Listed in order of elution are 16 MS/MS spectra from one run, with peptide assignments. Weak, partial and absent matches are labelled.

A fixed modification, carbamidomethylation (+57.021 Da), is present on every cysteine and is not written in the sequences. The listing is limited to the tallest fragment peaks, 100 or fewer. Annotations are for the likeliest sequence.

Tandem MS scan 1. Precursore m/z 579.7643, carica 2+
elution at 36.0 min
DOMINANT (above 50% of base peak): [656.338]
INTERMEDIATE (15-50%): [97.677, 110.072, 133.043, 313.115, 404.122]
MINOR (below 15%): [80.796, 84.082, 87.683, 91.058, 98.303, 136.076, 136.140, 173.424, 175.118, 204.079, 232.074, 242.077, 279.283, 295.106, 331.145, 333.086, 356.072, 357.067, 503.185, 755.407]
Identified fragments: 175.118 y(1) +R; 656.338 y(6); 755.407 y(7) +V; 333.086 b(3) +GDC; 404.122 b(4) +A; 503.185 b(5) +V; 204.079 int(CA-CO); 232.074 int(CA); 331.145 int(CAV); 133.043 immonium C(cam)
Match: GDCAVPPESAR 0.90
Calculated monoisotopic mass: 1157.5135 Da | Explained intensity: 53% | Order not shown by the fragments: G1-C3, P6-A10

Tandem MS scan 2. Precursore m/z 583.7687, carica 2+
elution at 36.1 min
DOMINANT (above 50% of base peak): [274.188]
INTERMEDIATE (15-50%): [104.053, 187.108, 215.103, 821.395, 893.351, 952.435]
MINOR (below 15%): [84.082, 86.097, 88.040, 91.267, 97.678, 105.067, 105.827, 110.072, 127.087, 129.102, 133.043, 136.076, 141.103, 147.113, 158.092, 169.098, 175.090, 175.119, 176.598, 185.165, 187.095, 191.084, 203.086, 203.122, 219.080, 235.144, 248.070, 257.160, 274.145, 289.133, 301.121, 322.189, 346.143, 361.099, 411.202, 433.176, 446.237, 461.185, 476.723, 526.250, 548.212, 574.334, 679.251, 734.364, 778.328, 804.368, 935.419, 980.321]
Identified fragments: 175.119 y(1) +R; 274.188 y(2) +V; 446.237 y(4) +GD; 574.334 y(5) +K; 734.364 y(6) +C; 821.395 y(7) +S; 411.202 y(7)++; 952.435 y(8) +M; 476.723 y(8)++; 215.103 b(2) +DV; 346.143 b(3) +M; 433.176 b(4) +S; 778.328 b(7) +CKG; 893.351 b(8) +D; 158.092 y(1)-NH3; 257.160 y(2)-NH3; 804.368 y(7)-NH3; 88.040 a(1); 187.108 a(2); 191.084 int(MS-CO); 219.080 int(MS); 248.070 int(SC); 289.133 int(CK); 461.185 int(CKGD); 84.082 immonium K-NH3; 104.053 immonium M; 133.043 immonium C(cam)
Match: DVMSCKGDVR 0.99
Calculated monoisotopic mass: 1165.5220 Da | Explained intensity: 83% | Order not shown by the fragments: D1-V2

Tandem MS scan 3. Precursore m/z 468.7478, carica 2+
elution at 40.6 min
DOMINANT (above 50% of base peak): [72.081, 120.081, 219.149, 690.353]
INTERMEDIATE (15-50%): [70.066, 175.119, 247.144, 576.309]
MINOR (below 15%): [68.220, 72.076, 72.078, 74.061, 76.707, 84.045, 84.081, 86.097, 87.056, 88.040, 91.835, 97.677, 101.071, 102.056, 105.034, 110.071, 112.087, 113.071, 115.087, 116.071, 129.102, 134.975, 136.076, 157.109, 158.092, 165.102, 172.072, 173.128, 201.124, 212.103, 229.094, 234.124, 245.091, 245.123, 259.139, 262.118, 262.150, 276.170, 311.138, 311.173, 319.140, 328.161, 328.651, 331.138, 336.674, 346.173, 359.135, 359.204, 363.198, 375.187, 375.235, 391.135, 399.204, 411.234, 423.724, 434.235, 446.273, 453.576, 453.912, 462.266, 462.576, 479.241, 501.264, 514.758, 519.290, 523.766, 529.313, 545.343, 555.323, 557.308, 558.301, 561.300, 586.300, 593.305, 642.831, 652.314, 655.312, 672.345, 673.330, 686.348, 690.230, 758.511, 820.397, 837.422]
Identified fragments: 175.119 y(1) +R; 276.170 y(2) +T; 363.198 y(3) +S; 462.266 y(4) +V; 519.290 y(5) +G; 576.309 y(6) +G; 690.353 y(7) +N; 837.422 y(8) +F; 247.144 b(2) +VF; 157.109 y(1)-H2O; 158.092 y(1)-NH3; 259.139 y(2)-NH3; 346.173 y(3)-NH3; 558.301 y(6)-H2O; 672.345 y(7)-H2O; 673.330 y(7)-NH3; 336.674 y(7)-H2O++; 820.397 y(8)-NH3; 219.149 a(2); 172.072 int(NG); 229.094 int(NGG); 234.124 int(FN-CO); 262.118 int(FN); 319.140 int(FNG); 328.161 int(NGGV); 72.081 immonium V; 74.061 immonium T; 87.056 immonium N; 112.087 immonium R-NH3; 120.081 immonium F
Match: VFNGGVSTR 0.99
Calculated monoisotopic mass: 935.4825 Da | Explained intensity: 71% | Order not shown by the fragments: none
Likely interfering peptide: TVRAEERDALSR (3+, m/z 468.25): 201.124 b(2); 262.150 y(2); 375.235 y(3); 446.273 y(4); 557.308 b(5); 561.300 y(5); 686.348 b(6)

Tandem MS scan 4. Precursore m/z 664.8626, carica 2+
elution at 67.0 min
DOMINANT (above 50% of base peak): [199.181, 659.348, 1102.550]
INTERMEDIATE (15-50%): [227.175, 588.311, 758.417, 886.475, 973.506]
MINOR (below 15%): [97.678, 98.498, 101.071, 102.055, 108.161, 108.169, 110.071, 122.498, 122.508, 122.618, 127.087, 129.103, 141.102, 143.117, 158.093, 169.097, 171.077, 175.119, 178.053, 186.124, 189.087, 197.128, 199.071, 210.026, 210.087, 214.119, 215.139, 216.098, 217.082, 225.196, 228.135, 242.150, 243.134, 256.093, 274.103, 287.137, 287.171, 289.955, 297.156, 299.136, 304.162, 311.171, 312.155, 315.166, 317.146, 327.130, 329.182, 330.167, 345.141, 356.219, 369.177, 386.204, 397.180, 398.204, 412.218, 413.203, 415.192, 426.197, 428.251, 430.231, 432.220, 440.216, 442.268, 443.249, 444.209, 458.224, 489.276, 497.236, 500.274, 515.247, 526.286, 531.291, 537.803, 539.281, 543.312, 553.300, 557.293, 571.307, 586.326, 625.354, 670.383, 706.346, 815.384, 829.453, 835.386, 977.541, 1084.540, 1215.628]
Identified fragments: 175.119 y(1) +R; 304.162 y(2) +E; 432.220 y(3) +Q; 531.291 y(4) +V; 588.311 y(5) +G; 659.348 y(6) +A; 758.417 y(7) +V; 829.453 y(8) +A; 886.475 y(9) +G; 973.506 y(10) +S; 1102.550 y(11) +E; 1215.628 y(12) +I; 227.175 b(2) +LI; 356.219 b(3) +E; 443.249 b(4) +S; 500.274 b(5) +G; 571.307 b(6) +A; 670.383 b(7) +V; 158.093 y(1)-NH3; 287.137 y(2)-NH3; 415.192 y(3)-NH3; 1084.540 y(11)-H2O; 553.300 b(6)-H2O; 199.181 a(2); 543.312 a(6); 189.087 int(ES-CO); 199.071 int(ES-H2O); 215.139 int(IE-CO); 216.098 int(SGA); 217.082 int(ES); 228.135 int(VQ); 242.150 int(AVA); 243.134 int(IE); 256.093 int(ESG-H2O); 274.103 int(ESG); 312.155 int(IES-H2O); 315.166 int(SGAV); 330.167 int(IES); 345.141 int(ESGA); 101.071 immonium Q; 102.055 immonium E
Match: LIESGAVAGVQER 0.99
Calculated monoisotopic mass: 1327.7096 Da | Explained intensity: 82% | Order not shown by the fragments: none

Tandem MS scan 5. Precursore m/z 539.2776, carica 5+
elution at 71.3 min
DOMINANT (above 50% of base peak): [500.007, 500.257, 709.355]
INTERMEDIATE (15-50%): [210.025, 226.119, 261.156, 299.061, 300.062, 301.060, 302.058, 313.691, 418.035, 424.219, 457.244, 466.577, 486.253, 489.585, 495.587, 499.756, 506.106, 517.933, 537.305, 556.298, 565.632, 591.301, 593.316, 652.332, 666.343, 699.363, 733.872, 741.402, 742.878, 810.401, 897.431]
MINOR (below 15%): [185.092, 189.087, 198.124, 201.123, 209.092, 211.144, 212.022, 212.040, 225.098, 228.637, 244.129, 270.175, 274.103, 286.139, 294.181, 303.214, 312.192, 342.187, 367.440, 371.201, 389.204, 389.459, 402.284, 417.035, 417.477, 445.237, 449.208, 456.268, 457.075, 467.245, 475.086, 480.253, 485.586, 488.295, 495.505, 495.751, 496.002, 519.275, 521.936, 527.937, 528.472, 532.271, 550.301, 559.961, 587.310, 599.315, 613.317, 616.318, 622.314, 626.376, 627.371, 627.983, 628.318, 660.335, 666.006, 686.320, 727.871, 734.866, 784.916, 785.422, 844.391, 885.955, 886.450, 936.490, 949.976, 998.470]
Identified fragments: 261.156 y(2) +NK; 424.219 y(3) +Y; 537.305 y(4) +L; 652.332 y(5) +D; 709.355 y(6) +G; 810.401 y(7) +T; 897.431 y(8) +S; 998.470 y(9) +T; 342.187 b(3) +ARN; 699.363 b(12)++; 466.577 b(12)+++; 742.878 b(13)++ +S; 495.587 b(13)+++; 527.937 b(14)+++ +P; 565.632 b(15)+++ +L; 599.315 b(16)+++ +T; 244.129 y(2)-NH3; 622.314 b(11)-NH3++; 733.872 b(13)-H2O++; 274.103 int(TGD); 286.139 int(GDL); 294.181 int(PLT-H2O); 312.192 int(PLT)
Match: ARNPQHTLRGEHSPLTSTGDLYNK 0.99
Calculated monoisotopic mass: 2691.3477 Da | Explained intensity: 30% | Order not shown by the fragments: A1-N3, P4-H12, N23-K24

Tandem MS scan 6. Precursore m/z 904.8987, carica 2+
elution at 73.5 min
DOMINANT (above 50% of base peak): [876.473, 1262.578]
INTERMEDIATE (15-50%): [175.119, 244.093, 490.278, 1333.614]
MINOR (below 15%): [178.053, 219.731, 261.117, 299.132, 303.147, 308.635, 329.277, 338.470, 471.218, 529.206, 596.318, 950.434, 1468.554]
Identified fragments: 175.119 y(1) +R; 950.434 y(8); 1262.578 y(11) +PSQ; 1333.614 y(12) +A; 244.093 b(3) +GEG; 529.206 b(6)-H2O
Match: GEGMTAPSQSQETWGSR 0.90
Calculated monoisotopic mass: 1807.7795 Da | Explained intensity: 46% | Order not shown by the fragments: G1-G3, M4-T5, P7-Q9, S10-S16

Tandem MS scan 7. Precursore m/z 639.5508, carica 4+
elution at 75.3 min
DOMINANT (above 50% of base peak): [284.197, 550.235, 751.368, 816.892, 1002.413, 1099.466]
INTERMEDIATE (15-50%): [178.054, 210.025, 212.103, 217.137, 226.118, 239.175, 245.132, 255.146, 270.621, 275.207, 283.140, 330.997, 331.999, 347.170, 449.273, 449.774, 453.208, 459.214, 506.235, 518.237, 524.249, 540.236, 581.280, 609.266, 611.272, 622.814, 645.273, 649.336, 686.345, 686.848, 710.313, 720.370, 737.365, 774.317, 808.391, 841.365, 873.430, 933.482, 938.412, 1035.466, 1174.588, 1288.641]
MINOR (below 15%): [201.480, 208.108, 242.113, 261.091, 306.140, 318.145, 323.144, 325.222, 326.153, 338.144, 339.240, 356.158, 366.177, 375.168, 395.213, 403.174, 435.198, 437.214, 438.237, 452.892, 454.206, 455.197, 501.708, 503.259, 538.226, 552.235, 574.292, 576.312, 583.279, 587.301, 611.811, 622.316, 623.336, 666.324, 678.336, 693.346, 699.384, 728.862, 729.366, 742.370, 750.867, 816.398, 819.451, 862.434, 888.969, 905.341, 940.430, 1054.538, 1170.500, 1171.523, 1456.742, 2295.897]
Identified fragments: 459.214 y(3) +HM[Oxidation]R; 645.273 y(5) +GE; 323.144 y(5)++; 774.317 y(6) +E; 1002.413 y(8) +PM; 501.708 y(8)++; 1099.466 y(9) +P; 550.235 y(9)++; 1170.500 y(10) +A; 226.118 b(3) +APG; 283.140 b(4) +G; 437.214 b(6) +PG; 524.249 b(7) +S; 720.370 b(9) +PV; 611.811 b(14)++; 693.346 b(15)++ +Y; 1456.742 b(16) +A; 728.862 b(16)++; 395.213 y(3)-CH4SO; 581.280 y(5)-CH4SO; 841.365 y(7)-CH4SO; 938.412 y(8)-CH4SO; 1035.466 y(9)-CH4SO; 518.237 y(9)-CH4SO++; 208.108 b(3)-H2O; 506.235 b(7)-H2O; 255.146 a(4); 212.103 int(PGG); 242.113 int(PGS); 318.145 int(PGY); 325.222 int(PVK); 326.153 int(PPM); 366.177 int(PGGPG); 375.168 int(GPGY); 438.237 int(PGSPV); 453.208 int(PGGPGS); 455.197 int(PPME); 729.366 b(16)++ 13C
Match: APGGPGSPVKGPGYYAPPMEGEHM[Oxidation]R 0.99
Calculated monoisotopic mass: 2554.1733 Da | Explained intensity: 44% | Order not shown by the fragments: A1-G3, P5-G6, P8-V9, K10-Y14, P18-M19, G21-E22, H23-R25

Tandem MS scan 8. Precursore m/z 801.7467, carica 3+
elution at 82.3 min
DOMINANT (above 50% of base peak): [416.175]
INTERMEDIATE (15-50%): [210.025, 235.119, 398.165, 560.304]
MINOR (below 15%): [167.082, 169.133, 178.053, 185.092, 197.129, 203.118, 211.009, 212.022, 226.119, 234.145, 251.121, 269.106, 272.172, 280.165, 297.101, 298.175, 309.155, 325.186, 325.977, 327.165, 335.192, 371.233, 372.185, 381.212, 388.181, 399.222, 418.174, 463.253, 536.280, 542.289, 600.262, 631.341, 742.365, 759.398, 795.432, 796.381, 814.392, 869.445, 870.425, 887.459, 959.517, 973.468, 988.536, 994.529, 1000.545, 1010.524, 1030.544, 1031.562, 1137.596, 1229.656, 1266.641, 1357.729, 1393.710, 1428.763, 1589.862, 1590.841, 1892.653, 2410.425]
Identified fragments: 234.145 y(2) +SK; 335.192 y(3) +T; 463.253 y(4) +Q; 560.304 y(5) +P; 631.341 y(6) +A; 759.398 y(7) +Q; 887.459 y(8) +Q; 1000.545 y(9) +L; 1137.596 y(10) +H; 1393.710 y(12) +QQ; 1589.862 y(14) +PV; 795.432 y(14)++; 994.529 y(18)++; 416.175 b(3) +FMH; 600.262 b(5) +PS; 814.392 b(7) +LT; 1010.524 b(9) +PV; 1266.641 b(11) +QQ; 542.289 y(5)-H2O; 742.365 y(7)-NH3; 869.445 y(8)-H2O; 870.425 y(8)-NH3; 398.165 b(3)-H2O; 796.381 b(7)-H2O; 251.121 a(2); 388.181 a(3); 167.082 int(PS-H2O); 169.133 int(PV-CO); 185.092 int(PS); 197.129 int(PV); 226.119 int(PQ); 235.119 int(HP); 269.106 int(MH); 280.165 int(PSL-H2O); 298.175 int(PSL); 309.155 int(PQT-H2O); 325.186 int(PVQ); 327.165 int(PQT); 399.222 int(PSLT)
Match: FMHPSLTPVQQHLQQAPQTSK 0.99
Calculated monoisotopic mass: 2402.2165 Da | Explained intensity: 75% | Order not shown by the fragments: F1-H3, P4-S5, L6-T7, P8-V9, S20-K21

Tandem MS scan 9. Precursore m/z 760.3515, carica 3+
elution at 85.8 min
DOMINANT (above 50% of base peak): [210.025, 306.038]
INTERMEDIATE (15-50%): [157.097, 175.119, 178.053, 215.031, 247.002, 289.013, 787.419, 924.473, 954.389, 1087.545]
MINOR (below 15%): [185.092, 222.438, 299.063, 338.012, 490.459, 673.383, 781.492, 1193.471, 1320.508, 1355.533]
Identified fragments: 175.119 y(1) +R; 673.383 y(5); 787.419 y(6) +N; 924.473 y(7) +H; 1087.545 y(8) +Y; 954.389 b(7)
Match: ERDFYQDHTYHNQWIAR 0.90
Calculated monoisotopic mass: 2278.0304 Da | Explained intensity: 24% | Order not shown by the fragments: E1-D7, H8-T9, Q13-A16

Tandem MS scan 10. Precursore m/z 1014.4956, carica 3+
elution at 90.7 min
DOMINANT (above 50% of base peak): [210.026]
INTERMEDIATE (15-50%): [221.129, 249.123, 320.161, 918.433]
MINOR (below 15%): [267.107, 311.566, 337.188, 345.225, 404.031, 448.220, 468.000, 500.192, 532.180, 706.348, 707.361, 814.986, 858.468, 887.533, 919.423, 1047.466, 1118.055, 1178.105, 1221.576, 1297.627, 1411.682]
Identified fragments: 706.348 y(6); 918.433 y(8) +PD; 1047.466 y(9) +E; 1297.627 y(24)++; 249.123 b(2) +TF; 320.161 b(3) +A; 448.220 b(4) +Q; 221.129 a(2); 267.107 int(HE)
Match: TFAQPAAFVPPRVSESATHEPDTQQSSR 0.60

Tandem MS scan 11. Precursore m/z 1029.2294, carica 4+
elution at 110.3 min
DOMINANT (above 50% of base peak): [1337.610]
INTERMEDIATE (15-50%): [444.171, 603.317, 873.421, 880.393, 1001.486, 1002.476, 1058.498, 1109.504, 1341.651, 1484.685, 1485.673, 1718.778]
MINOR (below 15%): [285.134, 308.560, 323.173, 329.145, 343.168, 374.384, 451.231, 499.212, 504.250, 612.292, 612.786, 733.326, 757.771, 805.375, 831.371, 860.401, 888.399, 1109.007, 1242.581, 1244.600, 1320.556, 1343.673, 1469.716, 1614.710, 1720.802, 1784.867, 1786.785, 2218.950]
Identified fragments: 504.250 y(4); 603.317 y(5) +V; 805.375 y(7) +SD; 1337.610 y(12); 1484.685 y(13) +F; 1718.778 y(15) +PH; 1109.007 y(20)++; 873.421 b(8); 1001.486 b(9) +Q; 1058.498 b(10) +G; 1242.581 b(12) +PS; 1341.651 b(13) +V; 1469.716 b(15) +GA; 1320.556 y(12)-NH3; 612.786 b(12)-H2O++; 285.134 int(HF); 329.145 int(DVN); 343.168 int(RAD); 499.212 int(PASEN); 1109.504 y(20)++ 13C
Match: GISLCRADQGPSVGAEADLPASENPHFPTGNYSDVNQSR 0.90
Calculated monoisotopic mass: 4112.8882 Da | Explained intensity: 67% | Order not shown by the fragments: G1-D8, P11-S12, G14-A15, E16-L19, P20-N24, P25-H26, P28-Y32, S33-D34, N36-R39

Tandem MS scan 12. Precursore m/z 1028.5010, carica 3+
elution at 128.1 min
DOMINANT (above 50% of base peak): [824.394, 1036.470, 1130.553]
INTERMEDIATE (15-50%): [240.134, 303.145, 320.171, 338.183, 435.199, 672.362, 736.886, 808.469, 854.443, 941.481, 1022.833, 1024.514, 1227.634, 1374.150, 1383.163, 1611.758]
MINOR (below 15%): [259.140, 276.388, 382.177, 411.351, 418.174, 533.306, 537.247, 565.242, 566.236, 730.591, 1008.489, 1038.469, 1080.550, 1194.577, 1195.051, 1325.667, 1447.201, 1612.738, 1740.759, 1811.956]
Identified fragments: 533.306 y(5); 854.443 y(8) +PSH; 941.481 y(9) +S; 672.362 y(12)++ +VFR; 736.886 y(13)++ +E; 1024.514 y(18)++; 1130.553 y(20)++ +PD; 320.171 b(2) +YR; 435.199 b(3) +D; 824.394 b(6) +FIE; 1036.470 b(8) +PD; 1740.759 b(14); 259.140 y(2)-NH3; 1080.550 y(10)-NH3; 1227.634 y(11)-NH3; 1374.150 y(24)-NH3++; 303.145 b(2)-NH3; 418.174 b(3)-NH3; 565.242 b(4)-NH3; 1022.833 p-NH3+++
Match: YRDFIEPDTTPFEEVFRSPSHGSLTR 0.90
Calculated monoisotopic mass: 3082.4785 Da | Explained intensity: 69% | Order not shown by the fragments: Y1-R2, F4-E6, P7-D8, T9-E13, V15-R17, P19-H21, G22-R26

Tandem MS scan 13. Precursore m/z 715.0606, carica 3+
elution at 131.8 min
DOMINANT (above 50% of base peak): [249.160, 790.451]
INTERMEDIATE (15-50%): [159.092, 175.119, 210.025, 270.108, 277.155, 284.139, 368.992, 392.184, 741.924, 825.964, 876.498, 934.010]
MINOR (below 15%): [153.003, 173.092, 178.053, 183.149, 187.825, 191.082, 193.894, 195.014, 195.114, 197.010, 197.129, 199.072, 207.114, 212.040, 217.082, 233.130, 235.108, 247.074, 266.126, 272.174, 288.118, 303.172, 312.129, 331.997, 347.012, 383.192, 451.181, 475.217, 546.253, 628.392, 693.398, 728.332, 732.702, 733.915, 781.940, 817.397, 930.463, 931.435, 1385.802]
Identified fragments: 175.119 y(1) +R; 628.392 y(5); 1385.802 y(12); 693.398 y(12)++; 741.924 y(13)++ +P; 790.451 y(14)++ +P; 825.964 y(15)++ +A; 876.498 y(16)++ +T; 934.010 y(17)++ +D; 277.155 b(2) +YL; 392.184 b(3) +D; 781.940 y(14)-NH3++; 475.217 b(4)-H2O; 546.253 b(5)-H2O; 249.160 a(2); 173.092 int(TA); 195.114 int(PP); 197.129 int(PV); 199.072 int(DT-H2O); 217.082 int(DT); 270.108 int(DTA-H2O); 288.118 int(DTA)
Match: YLDTAPPPVIAFTESLPRR 0.90
Calculated monoisotopic mass: 2142.1473 Da | Explained intensity: 66% | Order not shown by the fragments: Y1-L2, P8-E14, S15-R18

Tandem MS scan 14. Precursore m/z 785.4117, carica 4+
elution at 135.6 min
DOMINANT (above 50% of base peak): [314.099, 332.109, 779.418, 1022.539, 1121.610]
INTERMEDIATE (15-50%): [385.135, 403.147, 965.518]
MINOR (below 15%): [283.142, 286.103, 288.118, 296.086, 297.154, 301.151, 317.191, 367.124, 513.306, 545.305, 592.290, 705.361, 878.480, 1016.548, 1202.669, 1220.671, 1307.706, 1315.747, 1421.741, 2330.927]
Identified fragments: 317.191 y(3) +AAR; 545.305 y(5) +EV; 779.418 y(7) +PH; 878.480 y(8) +V; 965.518 y(9) +S; 1022.539 y(10) +G; 1121.610 y(11) +V; 1220.671 y(12) +V; 1307.706 y(13) +S; 1421.741 y(14) +N; 332.109 b(3) +DSE; 403.147 b(4) +A; 1202.669 y(12)-H2O; 314.099 b(3)-H2O; 385.135 b(4)-H2O; 283.142 int(NSV-H2O); 288.118 int(SEA); 301.151 int(NSV)
Match: DSEAPTPTQQHILSVLNSVVGSVPHEVAAR 0.90
Calculated monoisotopic mass: 3137.6105 Da | Explained intensity: 89% | Order not shown by the fragments: D1-E3, P5-L16, P24-H25, E26-V27, A28-R30

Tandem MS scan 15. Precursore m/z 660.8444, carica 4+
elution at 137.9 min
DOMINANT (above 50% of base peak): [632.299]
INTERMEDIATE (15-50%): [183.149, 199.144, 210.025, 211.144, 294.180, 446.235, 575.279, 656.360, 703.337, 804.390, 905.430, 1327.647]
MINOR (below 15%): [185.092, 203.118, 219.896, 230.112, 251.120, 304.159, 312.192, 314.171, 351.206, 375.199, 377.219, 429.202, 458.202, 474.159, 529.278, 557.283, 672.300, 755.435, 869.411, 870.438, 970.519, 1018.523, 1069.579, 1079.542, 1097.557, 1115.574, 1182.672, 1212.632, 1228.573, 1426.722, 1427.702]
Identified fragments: 304.159 y(2) +ER; 375.199 y(3) +A; 446.235 y(4) +A; 575.279 y(5) +E; 632.299 y(6) +G; 703.337 y(7) +A; 804.390 y(8) +T; 905.430 y(9) +T; 1018.523 y(10) +L; 1115.574 y(11) +P; 199.144 b(2) +VV; 314.171 b(3) +D; 672.300 b(6) +GWD; 870.438 b(8) +VV; 1069.579 b(10) +KA; 656.360 b(12)++ +IE; 1426.722 b(13) +D; 429.202 y(4)-NH3; 1097.557 y(11)-H2O; 183.149 int(PL-CO); 211.144 int(PL); 230.112 int(TAG); 294.180 int(PLT-H2O); 312.192 int(PLT); 458.202 int(VDGW); 474.159 int(DGWD)
Match: VVDGWDVVKAIEDVPLTTAGEAAER 0.99
Calculated monoisotopic mass: 2639.3443 Da | Explained intensity: 76% | Order not shown by the fragments: G4-D6, K9-A10, I11-E12, E24-R25

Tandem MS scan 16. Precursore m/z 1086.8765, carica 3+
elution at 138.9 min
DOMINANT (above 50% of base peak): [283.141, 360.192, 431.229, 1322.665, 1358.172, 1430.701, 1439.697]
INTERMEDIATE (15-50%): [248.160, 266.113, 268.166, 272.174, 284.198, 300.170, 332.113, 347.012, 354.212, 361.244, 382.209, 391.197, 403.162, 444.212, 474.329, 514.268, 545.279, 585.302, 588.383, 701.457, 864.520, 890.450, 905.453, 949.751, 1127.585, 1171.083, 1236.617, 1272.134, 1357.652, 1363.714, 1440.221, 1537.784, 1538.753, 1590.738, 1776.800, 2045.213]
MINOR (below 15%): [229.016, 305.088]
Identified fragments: 248.160 y(2) +TK; 361.244 y(3) +L; 474.329 y(4) +L; 701.457 y(6) +IN; 864.520 y(7) +Y; 1363.714 y(11); 283.141 b(3) +NAP; 382.209 b(4) +V; 1430.701 y(24)-NH3++; 266.113 b(3)-NH3; 354.212 a(4); 268.166 int(APV); 360.192 int(PVY); 391.197 int(YIN); 403.162 int(WSE); 431.229 int(APVY)
Match: NAPVYATAMSQFAVCRQPWSEYINLLTK 0.90
Calculated monoisotopic mass: 3257.6002 Da | Explained intensity: 44% | Order not shown by the fragments: N1-P3, Y5-Q17, P18-E21, I23-N24, T27-K28

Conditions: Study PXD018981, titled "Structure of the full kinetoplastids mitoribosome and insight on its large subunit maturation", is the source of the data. The study's record names Leishmania tarentolae and Trypanosoma cruzi cruzi. Enzymatic digestion was performed using trypsin. Measured on Q Exactive (HCD).